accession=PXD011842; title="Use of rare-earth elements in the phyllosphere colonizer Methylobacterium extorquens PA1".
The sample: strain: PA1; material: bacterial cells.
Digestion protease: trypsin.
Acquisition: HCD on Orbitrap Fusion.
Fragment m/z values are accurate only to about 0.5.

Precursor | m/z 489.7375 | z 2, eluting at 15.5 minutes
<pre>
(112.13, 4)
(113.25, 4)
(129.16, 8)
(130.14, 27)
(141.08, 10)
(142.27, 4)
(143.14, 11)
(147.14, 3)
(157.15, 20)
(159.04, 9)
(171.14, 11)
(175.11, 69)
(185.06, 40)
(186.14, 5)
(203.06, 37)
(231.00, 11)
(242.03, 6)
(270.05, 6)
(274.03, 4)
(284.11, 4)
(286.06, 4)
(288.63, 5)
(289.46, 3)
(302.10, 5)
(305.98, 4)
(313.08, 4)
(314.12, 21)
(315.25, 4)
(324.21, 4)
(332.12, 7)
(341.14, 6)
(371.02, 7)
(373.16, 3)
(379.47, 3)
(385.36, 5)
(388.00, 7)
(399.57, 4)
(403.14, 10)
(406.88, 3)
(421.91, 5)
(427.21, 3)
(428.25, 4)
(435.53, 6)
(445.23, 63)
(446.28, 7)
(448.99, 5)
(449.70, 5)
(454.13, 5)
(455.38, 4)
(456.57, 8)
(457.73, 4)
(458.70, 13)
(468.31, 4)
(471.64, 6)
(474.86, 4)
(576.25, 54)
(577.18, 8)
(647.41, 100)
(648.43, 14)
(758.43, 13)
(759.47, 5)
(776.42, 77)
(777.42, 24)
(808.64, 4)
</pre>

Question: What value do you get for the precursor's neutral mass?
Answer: Multiplying (m/z − 1.00728) by 2 gives a neutral mass of 977.460 Da.

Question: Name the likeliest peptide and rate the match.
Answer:
  TTEAMGNVR | 99%

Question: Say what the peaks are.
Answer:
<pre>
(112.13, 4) [?]
(113.25, 4) [?]
(129.16, 8) [?]
(130.14, 27) [?]
(141.08, 10) [?]
(142.27, 4) [?]
(143.14, 11) [?]
(147.14, 3) [?]
(157.15, 20) [y1-18]
(159.04, 9) [?]
(171.14, 11) [?]
(175.11, 69) [y1 or a2]
(185.06, 40) [b2-18]
(186.14, 5) [?]
(203.06, 37) [b2]
(231.00, 11) [?]
(242.03, 6) [?]
(270.05, 6) [?]
(274.03, 4) [?]
(284.11, 4) [?]
(286.06, 4) [?]
(288.63, 5) [y5^2+]
(289.46, 3) [?]
(302.10, 5) [?]
(305.98, 4) [?]
(313.08, 4) [?]
(314.12, 21) [b3-18]
(315.25, 4) [?]
(324.21, 4) [?]
(332.12, 7) [b3]
(341.14, 6) [?]
(371.02, 7) [?]
(373.16, 3) [?]
(379.47, 3) [?]
(385.36, 5) [?]
(388.00, 7) [?]
(399.57, 4) [?]
(403.14, 10) [b4]
(406.88, 3) [?]
(421.91, 5) [?]
(427.21, 3) [y4-18]
(428.25, 4) [y4-17]
(435.53, 6) [?]
(445.23, 63) [y4]
(446.28, 7) [y4 13C]
(448.99, 5) [?]
(449.70, 5) [?]
(454.13, 5) [?]
(455.38, 4) [?]
(456.57, 8) [?]
(457.73, 4) [?]
(458.70, 13) [?]
(468.31, 4) [?]
(471.64, 6) [?]
(474.86, 4) [?]
(576.25, 54) [y5]
(577.18, 8) [y5 13C]
(647.41, 100) [y6]
(648.43, 14) [y6 13C]
(758.43, 13) [y7-18]
(759.47, 5) [y7-18 13C]
(776.42, 77) [y7]
(777.42, 24) [y7 13C]
(808.64, 4) [?]
</pre>